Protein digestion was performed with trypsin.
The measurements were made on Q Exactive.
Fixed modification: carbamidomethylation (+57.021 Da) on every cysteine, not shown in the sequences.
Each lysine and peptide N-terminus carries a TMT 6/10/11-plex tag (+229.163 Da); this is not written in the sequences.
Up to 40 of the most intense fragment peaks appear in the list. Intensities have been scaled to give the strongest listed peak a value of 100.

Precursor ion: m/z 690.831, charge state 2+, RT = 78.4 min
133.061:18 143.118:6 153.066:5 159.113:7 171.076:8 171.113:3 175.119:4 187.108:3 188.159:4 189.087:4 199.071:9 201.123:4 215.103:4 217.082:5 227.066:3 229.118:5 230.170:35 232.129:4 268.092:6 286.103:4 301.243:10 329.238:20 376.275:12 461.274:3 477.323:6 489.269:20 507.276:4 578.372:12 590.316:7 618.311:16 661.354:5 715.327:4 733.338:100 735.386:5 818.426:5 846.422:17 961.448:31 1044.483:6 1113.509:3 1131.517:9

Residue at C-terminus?
Asparagine (N)

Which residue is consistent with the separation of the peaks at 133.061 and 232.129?
The distance between the peaks is 99.068, which fits the residue mass of valine (V), 99.068.

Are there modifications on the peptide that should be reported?
No reportable modification.

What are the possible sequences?
1. VCEDLDTSVN (high)

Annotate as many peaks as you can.
y1 (133.06), y2 (232.13), b1 (329.24), b2 (489.27), b3 (618.31), b4 (733.34), b5 (846.42), b6 (961.45), y2-NH3 (215.10), b4-H2O (715.33), b7-H2O (1044.48), b8-H2O (1131.52), a1 (301.24), a2 (461.27), a3 (590.32), a5 (818.43), int SV-CO (159.11), int TS-H2O (171.08), int SV (187.11), int TS (189.09), int DT-H2O (199.07), int DL-CO (201.12), int DT (217.08), int DL (229.12), cleaved tag (230.17)

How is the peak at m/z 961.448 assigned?
The m/z 961.448 peak is b6, meaning the first 6 residues (VCEDLD), charge 1+.

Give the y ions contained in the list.
y1 and y2.